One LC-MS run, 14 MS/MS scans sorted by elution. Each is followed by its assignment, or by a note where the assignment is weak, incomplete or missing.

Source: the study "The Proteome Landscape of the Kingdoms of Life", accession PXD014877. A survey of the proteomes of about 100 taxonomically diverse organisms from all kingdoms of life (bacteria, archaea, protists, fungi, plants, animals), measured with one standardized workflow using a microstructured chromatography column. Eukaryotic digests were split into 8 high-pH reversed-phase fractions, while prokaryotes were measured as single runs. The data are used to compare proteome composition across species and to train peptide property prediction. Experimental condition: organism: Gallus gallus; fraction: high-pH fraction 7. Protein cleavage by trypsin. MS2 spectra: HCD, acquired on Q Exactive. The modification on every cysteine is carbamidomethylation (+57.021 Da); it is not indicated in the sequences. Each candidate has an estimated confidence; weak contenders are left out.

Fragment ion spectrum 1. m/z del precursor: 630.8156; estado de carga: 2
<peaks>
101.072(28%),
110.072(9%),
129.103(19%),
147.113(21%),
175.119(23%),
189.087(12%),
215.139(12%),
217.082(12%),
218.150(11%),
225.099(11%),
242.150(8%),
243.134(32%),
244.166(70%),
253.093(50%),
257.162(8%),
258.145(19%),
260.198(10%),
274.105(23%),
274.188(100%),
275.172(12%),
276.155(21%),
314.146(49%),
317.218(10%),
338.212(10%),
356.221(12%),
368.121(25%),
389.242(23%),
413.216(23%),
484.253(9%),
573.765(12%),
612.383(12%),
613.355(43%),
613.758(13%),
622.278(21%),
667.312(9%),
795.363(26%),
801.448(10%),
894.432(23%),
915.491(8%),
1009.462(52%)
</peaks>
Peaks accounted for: 147.113 [y1] | 244.166 [y2] | 801.448 [y8] | 915.491 [y9] | 217.082 [b2] | 274.105 [b3] | 129.103 [y1-H2O] | 189.087 [a2] | 101.072 [imm. Q]
First choice: SEGANGGTTIQPK isolated at M+1 (99%)
Residues whose order the peaks leave open: S1-E2, G6-Q11

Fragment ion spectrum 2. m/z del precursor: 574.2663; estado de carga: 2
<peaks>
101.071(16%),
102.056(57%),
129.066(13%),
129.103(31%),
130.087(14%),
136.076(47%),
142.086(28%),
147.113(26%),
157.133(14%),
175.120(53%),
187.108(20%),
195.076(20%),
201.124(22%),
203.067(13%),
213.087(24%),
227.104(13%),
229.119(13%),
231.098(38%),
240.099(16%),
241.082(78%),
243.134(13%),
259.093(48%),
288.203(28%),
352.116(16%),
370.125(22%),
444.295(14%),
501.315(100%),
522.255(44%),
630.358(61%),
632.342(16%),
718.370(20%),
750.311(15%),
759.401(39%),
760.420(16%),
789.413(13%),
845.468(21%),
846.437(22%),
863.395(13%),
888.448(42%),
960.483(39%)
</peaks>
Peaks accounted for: 175.120 [y1] | 288.203 [y2] | 444.295 [y4] | 501.315 [y5] | 630.358 [y6] | 759.401 [y7] | 888.448 [y8] | 259.093 [b2] | 241.082 [b2-H2O] | 370.125 [b3-H2O] | 102.056 [a1] | 231.098 [a2]
First choice: EEEEEGGVLR isolated at M+1 (99%)
Residues whose order the peaks leave open: G7-V8

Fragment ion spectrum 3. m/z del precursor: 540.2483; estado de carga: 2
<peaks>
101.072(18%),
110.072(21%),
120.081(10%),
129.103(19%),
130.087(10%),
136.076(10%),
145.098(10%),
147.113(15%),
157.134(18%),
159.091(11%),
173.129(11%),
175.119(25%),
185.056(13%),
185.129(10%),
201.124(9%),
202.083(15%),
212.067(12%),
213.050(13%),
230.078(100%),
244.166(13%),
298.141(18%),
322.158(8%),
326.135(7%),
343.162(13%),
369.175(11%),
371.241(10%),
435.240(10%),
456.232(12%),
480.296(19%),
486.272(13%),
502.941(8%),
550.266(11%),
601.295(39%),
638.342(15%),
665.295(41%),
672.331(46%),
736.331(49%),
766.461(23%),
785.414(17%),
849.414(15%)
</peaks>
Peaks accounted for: 175.119 [y1] | 322.158 [y2] | 435.240 [y3] | 550.266 [y4] | 665.295 [y5] | 736.331 [y6] | 849.414 [y7] | 230.078 [b2] | 343.162 [b3] | 371.241 [y3-CH4SO] | 601.295 [y5-CH4SO] | 672.331 [y6-CH4SO] | 785.414 [y7-CH4SO] | 212.067 [b2-H2O] | 213.050 [b2-NH3] | 326.135 [b3-NH3] | 202.083 [a2] | 157.134 [internal LA-CO] | 185.129 [internal LA]
First choice: DNLADDIM(ox)R isolated at M+1 (99%)
Residues whose order the peaks leave open: D1-N2

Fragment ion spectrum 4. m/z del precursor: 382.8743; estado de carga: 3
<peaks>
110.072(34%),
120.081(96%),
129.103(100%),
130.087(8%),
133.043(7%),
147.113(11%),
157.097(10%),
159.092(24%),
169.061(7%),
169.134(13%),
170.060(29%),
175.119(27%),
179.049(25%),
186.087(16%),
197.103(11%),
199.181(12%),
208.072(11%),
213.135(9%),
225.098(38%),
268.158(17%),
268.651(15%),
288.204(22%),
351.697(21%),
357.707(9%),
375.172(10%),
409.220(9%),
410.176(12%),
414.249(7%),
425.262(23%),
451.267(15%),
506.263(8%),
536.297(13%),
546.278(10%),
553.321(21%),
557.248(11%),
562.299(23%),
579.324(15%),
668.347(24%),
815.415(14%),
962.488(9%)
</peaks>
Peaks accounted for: 179.049 [y1] | 375.172 [y3] | 199.181 [a2] | 110.072 [imm. H] | 133.043 [imm. C(cam)]
First choice: IISAHIHPVC (25%); or RGVGDVM(ox)QLR (5%)
More than one sequence is compatible with the scan.

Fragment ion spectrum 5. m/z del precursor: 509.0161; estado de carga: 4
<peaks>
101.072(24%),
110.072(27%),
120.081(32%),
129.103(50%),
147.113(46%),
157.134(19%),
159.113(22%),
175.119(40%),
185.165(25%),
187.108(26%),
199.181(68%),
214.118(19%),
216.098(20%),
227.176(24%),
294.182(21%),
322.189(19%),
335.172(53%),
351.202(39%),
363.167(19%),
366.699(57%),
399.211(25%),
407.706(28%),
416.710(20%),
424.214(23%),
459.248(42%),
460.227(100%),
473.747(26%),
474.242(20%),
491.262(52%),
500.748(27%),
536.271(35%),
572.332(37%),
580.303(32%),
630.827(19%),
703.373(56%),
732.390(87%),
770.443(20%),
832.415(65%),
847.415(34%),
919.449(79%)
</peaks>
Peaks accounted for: 175.119 [y1] | 399.211 [y3] | 536.271 [y4] | 732.390 [y6] | 366.699 [y6 2+] | 847.415 [y7] | 424.214 [y7 2+] | 473.747 [y8 2+] | 580.303 [y11 2+] | 630.827 [y12 2+] | 227.176 [b2] | 199.181 [a2] | 214.118 [internal GGV] | 216.098 [internal TGG] | 101.072 [imm. Q] | 110.072 [imm. H]
First choice: LLQAQM(ox)ATGGVVDPVHSHR isolated at M+1 (99%)
Residues whose order the peaks leave open: Q3-A7, G9-V11, P14-V15, S17-H18

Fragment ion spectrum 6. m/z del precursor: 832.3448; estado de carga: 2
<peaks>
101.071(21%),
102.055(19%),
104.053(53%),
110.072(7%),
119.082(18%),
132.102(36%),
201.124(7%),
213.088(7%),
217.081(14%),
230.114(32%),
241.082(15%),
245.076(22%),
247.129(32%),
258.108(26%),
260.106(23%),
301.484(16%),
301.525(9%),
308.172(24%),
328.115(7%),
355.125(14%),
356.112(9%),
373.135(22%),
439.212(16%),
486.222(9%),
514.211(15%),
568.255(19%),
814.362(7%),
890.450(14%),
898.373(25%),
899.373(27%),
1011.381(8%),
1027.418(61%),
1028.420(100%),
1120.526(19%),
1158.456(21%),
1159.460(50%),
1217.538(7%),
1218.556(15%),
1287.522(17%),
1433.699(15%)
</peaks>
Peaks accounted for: 132.102 [y1] | 247.129 [y2] | 308.172 [b3] | 439.212 [b4] | 568.255 [b5] | 898.373 [b8] | 1027.418 [b9] | 514.211 [b9 2+] | 1158.456 [b10] | 486.222 [y4-H2O] | 355.125 [internal QED-H2O] | 373.135 [internal QED] | 101.071 [imm. Q] | 102.055 [imm. E] | 104.053 [imm. M] | 110.072 [imm. H] | 899.373 [b8 isotope] | 1028.420 [b9 isotope] | 1159.460 [b10 isotope]
First choice: VAHMETNDEMQEDL isolated at M+2 (99%)
Residues whose order the peaks leave open: V1-H3, T6-D8, Q11-E12

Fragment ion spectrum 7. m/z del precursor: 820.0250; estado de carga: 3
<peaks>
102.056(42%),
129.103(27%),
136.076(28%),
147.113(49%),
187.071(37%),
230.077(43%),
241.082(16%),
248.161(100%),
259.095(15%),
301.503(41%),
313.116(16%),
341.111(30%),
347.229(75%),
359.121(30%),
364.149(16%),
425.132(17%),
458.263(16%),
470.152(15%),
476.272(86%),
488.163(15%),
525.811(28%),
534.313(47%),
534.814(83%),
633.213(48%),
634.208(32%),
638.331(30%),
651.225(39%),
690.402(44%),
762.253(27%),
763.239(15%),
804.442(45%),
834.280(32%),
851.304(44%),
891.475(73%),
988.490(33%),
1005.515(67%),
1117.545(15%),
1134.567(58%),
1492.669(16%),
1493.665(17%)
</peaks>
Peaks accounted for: 147.113 [y1] | 248.161 [y2] | 347.229 [y3] | 476.272 [y4] | 690.402 [y6] | 804.442 [y7] | 891.475 [y8] | 1005.515 [y9] | 1134.567 [y10] | 1492.669 [y14] | 259.095 [b2] | 488.163 [b4] | 651.225 [b5] | 851.304 [b7] | 129.103 [y1-H2O] | 458.263 [y4-H2O] | 988.490 [y9-NH3] | 1117.545 [y10-NH3] | 241.082 [b2-H2O] | 470.152 [b4-H2O] | 633.213 [b5-H2O] | 634.208 [b5-NH3] | 762.253 [b6-H2O] | 763.239 [b6-NH3] | 834.280 [b7-NH3] | 102.056 [a1] | 187.071 [internal GE] | 230.077 [internal DN] | 341.111 [internal EDN-H2O] | 359.121 [internal EDN] | 364.149 [internal YEA] | 136.076 [imm. Y] | 1493.665 [y14 isotope]
First choice: EEDNYEAIGDGEENSNTIEVTK isolated at M+2 (99%)
Residues whose order the peaks leave open: D3-N4, E6-A7, G9-E12, T17-I18

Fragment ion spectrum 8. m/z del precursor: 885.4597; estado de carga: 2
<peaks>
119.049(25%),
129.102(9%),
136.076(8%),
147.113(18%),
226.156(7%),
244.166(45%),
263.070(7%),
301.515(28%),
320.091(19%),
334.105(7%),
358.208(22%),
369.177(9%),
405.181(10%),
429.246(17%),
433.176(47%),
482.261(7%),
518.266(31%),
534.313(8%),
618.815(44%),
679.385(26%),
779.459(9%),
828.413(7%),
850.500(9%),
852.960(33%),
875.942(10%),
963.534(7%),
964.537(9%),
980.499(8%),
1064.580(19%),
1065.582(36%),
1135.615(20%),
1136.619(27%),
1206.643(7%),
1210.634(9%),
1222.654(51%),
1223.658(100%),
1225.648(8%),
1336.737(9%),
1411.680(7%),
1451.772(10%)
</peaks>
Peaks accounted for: 147.113 [y1] | 244.166 [y2] | 358.208 [y3] | 429.246 [y4] | 679.385 [y6] | 963.534 [y9] | 1064.580 [y10] | 1135.615 [y11] | 1222.654 [y12] | 433.176 [b4] | 129.102 [y1-H2O] | 226.156 [y2-H2O] | 369.177 [b4-CH4SO] | 482.261 [b5-CH4SO] | 405.181 [a4] | 875.942 [precursor-NH3 2+] | 320.091 [internal GM(ox)D] | 964.537 [y9 isotope] | 1065.582 [y10 isotope] | 1136.619 [y11 isotope] | 1223.658 [y12 isotope]
First choice: LGM(ox)DISATNAVHIANPK isolated at M+2 (99%)
Residues whose order the peaks leave open: L1-D4, N9-V11, H12-I13

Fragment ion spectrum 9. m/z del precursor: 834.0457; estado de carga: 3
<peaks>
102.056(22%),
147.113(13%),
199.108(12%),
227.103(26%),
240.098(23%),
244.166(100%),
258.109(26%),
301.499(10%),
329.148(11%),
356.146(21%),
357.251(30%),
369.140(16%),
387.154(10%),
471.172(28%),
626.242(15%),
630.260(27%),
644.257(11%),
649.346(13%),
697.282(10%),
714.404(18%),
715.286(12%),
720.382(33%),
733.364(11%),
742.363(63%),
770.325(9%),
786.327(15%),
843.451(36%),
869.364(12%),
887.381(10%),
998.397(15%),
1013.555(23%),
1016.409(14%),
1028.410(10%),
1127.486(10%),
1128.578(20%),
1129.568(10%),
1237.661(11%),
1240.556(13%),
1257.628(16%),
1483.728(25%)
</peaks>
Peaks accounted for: 147.113 [y1] | 244.166 [y2] | 357.251 [y3] | 714.404 [y6] | 843.451 [y7] | 1013.555 [y9] | 1128.578 [y10] | 1257.628 [y11] | 1483.728 [y13] | 742.363 [y13 2+] | 258.109 [b2] | 387.154 [b3] | 644.257 [b5] | 715.286 [b6] | 786.327 [b7] | 887.381 [b8] | 1016.409 [b9] | 733.364 [y13-H2O 2+] | 240.098 [b2-H2O] | 369.140 [b3-H2O] | 626.242 [b5-H2O] | 697.282 [b6-H2O] | 869.364 [b8-H2O] | 998.397 [b9-H2O] | 102.056 [a1] | 199.108 [internal EP-CO] | 227.103 [internal EP] | 329.148 [internal QEA] | 356.146 [internal EPE] | 471.172 [internal PEEN(deam)]
First choice: EQEQEAATEPEEN(deam)GLEEEVLPK isolated at M+1 (90%)
Residues whose order the peaks leave open: E1-Q2, Q4-E5, P10-E11, G14-L15, E17-V19

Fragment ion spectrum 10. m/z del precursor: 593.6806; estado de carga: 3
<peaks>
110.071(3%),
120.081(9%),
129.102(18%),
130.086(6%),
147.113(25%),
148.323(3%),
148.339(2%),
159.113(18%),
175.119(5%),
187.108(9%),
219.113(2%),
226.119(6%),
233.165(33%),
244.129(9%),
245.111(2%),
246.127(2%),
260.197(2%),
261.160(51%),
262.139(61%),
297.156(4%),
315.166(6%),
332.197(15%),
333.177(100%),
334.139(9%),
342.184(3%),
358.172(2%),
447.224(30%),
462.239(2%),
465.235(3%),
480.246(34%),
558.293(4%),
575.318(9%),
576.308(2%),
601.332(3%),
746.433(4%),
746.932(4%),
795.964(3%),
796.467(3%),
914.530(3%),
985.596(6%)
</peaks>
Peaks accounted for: 147.113 [y1] | 260.197 [y2] | 985.596 [y9] | 746.433 [y14 2+] | 795.964 [y15 2+] | 187.108 [b2] | 129.102 [y1-H2O] | 130.086 [y1-NH3] | 159.113 [a2] | 110.071 [imm. H] | 746.932 [y14 2+ isotope] | 796.467 [y15 2+ isotope]
First choice: SVVGVVNHPIDVTVTLK isolated at M+2 (85%)
Residues whose order the peaks leave open: S1-V2, G4-H8, P9-T15

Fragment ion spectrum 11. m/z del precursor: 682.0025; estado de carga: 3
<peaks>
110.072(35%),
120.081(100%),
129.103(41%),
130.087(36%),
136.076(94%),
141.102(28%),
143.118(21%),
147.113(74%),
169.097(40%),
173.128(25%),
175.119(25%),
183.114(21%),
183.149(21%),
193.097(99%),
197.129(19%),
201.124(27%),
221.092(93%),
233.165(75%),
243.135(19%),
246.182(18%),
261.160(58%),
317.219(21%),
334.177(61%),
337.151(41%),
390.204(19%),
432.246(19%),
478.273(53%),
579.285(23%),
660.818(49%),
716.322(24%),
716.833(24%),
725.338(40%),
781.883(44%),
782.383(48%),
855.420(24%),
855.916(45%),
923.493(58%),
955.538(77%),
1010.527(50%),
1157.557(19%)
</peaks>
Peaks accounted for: 147.113 [y1] | 246.182 [y2] | 317.219 [y3] | 432.246 [y4] | 923.493 [y9] | 1010.527 [y10] | 1157.557 [y11] | 579.285 [y11 2+] | 660.818 [y12 2+] | 725.338 [y13 2+] | 781.883 [y14 2+] | 855.420 [y15 2+] | 221.092 [b2] | 334.177 [b3] | 129.103 [y1-H2O] | 130.087 [y1-NH3] | 193.097 [a2] | 233.165 [internal IF-CO] | 243.135 [internal LE] | 261.160 [internal IF] | 390.204 [internal FLE] | 110.072 [imm. H] | 120.081 [imm. F] | 136.076 [imm. Y] | 782.383 [y14 2+ isotope] | 855.916 [y15 2+ isotope]
First choice: GYIFLEYM(ox)SPSHAVDAVK isolated at M+1 (99%)
Residues whose order the peaks leave open: G1-Y2, P10-V14

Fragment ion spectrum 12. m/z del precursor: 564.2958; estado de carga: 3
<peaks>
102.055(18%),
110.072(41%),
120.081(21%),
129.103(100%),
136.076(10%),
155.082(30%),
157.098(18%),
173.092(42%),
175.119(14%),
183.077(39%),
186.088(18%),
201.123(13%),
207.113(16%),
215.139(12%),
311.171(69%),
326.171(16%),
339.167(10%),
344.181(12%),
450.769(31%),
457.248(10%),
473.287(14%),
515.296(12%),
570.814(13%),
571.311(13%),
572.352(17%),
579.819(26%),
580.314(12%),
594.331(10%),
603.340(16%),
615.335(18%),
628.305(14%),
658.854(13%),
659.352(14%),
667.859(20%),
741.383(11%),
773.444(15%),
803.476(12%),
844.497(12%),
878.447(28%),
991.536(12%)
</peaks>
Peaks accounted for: 628.305 [y6] | 741.383 [y7] | 878.447 [y8] | 991.536 [y9] | 603.340 [y11 2+] | 667.859 [y12 2+] | 594.331 [y11-H2O 2+] | 658.854 [y12-H2O 2+] | 659.352 [y12-NH3 2+] | 183.077 [b2-H2O] | 339.167 [b4-H2O] | 102.055 [a1] | 173.092 [a2] | 326.171 [internal ETL-H2O] | 344.181 [internal ETL] | 110.072 [imm. H]
First choice: EAGVETLIHISHLNAS (90%)
Residues whose order the peaks leave open: E1-V4, T6-L7, S11-S16

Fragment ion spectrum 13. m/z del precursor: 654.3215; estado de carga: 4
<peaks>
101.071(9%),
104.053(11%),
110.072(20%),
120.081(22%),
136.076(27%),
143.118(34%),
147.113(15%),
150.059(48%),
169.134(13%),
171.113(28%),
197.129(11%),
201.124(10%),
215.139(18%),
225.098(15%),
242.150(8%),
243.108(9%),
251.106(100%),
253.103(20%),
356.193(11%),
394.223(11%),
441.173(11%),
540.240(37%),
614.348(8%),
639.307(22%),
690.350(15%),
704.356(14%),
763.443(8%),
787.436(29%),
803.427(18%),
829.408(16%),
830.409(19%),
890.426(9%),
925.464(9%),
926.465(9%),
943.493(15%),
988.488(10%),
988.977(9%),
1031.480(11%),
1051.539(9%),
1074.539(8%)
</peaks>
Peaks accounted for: 147.113 [y1] | 787.436 [y7] | 394.223 [y7 2+] | 1051.539 [y9] | 890.426 [y14 2+] | 988.488 [y16 2+] | 225.098 [b2] | 441.173 [b4] | 540.240 [b5] | 639.307 [b6] | 110.072 [imm. H] | 120.081 [imm. F] | 136.076 [imm. Y]
First choice: SHTDVVPVFEEHWTYPPFEAVK (90%)
Residues whose order the peaks leave open: S1-H2, T3-D4, P7-V8, F9-W13, T14-Y15, P16-V21

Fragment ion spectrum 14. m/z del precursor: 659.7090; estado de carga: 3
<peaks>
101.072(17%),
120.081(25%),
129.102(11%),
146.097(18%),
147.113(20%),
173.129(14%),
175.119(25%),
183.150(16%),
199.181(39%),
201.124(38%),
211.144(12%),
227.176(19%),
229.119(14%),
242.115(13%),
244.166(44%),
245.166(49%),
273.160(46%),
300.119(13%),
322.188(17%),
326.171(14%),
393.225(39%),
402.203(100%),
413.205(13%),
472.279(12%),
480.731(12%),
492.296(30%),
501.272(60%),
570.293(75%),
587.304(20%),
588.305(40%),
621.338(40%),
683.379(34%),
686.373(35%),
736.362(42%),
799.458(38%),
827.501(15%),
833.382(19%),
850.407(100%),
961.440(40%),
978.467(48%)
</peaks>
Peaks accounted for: 147.113 [y1] | 244.166 [y2] | 472.279 [y4] | 587.304 [y5] | 686.373 [y6] | 799.458 [y7] | 227.176 [b2] | 129.102 [y1-H2O] | 199.181 [a2]
First choice: ILPDSLPLDTLLVDVEPK (90%)
Residues whose order the peaks leave open: P3-L11, V15-E16